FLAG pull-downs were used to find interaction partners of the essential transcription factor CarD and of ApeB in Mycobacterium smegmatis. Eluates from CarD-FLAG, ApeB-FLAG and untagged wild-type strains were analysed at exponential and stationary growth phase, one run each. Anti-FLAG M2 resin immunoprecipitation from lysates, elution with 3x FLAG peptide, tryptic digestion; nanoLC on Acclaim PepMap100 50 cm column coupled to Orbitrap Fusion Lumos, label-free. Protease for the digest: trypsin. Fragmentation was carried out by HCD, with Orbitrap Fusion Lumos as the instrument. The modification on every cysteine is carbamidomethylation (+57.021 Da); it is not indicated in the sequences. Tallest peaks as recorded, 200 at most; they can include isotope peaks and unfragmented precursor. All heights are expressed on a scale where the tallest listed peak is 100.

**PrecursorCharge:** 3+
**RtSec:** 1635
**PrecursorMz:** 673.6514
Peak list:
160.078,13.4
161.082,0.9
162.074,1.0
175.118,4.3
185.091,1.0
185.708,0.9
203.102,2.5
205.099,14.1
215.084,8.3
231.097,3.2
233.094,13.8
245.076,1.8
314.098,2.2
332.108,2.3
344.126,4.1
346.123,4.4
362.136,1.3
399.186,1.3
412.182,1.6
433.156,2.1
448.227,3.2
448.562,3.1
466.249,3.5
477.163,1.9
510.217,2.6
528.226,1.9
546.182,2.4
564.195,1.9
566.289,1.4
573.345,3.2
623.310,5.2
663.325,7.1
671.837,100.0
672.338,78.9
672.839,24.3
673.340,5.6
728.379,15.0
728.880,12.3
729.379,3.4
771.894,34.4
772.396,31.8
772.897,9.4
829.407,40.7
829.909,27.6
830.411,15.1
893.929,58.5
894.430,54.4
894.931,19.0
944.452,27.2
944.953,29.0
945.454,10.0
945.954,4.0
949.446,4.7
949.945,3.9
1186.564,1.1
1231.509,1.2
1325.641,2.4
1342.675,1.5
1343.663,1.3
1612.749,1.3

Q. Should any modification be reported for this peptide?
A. The answer is no.

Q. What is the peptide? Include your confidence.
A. MTEDSLPNAEAGTEIRER
Confidence: 99%

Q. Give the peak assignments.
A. 175.118 is y1; 203.102 is int TE-CO; 205.099 is a2; 215.084 is b2-H2O; 231.097 is int TE; 233.094 is b2; 245.076 is int ED; 314.098 is int EDS-H2O; 332.108 is int EDS; 344.126 is b3-H2O; 346.123 is int TED; 362.136 is b3; 412.182 is int PNAE; 433.156 is int TEDS; 466.249 is y8^2; 477.163 is b4; 546.182 is b5-H2O; 564.195 is b5; 566.289 is y10^2; 573.345 is y4; 623.310 is y11^2; 663.325 is y12-NH3^2; 671.837 is y12^2; 672.338 is y12^2 isotope; 672.839 is y12^2 2nd isotope; 673.340 is y12^2 3rd isotope; 728.379 is y13^2; 728.880 is y13^2 isotope; 729.379 is y13^2 2nd isotope; 771.894 is y14^2; 772.396 is y14^2 isotope; 772.897 is y14^2 2nd isotope; 829.407 is y15^2; 829.909 is y15^2 isotope; 830.411 is y15^2 2nd isotope; 893.929 is y16^2; 894.430 is y16^2 isotope; 894.931 is y16^2 2nd isotope; 944.452 is y17^2; 944.953 is y17^2 isotope; 945.454 is y17^2 2nd isotope; 945.954 is y17^2 3rd isotope; 1325.641 is y12-NH3; 1342.675 is y12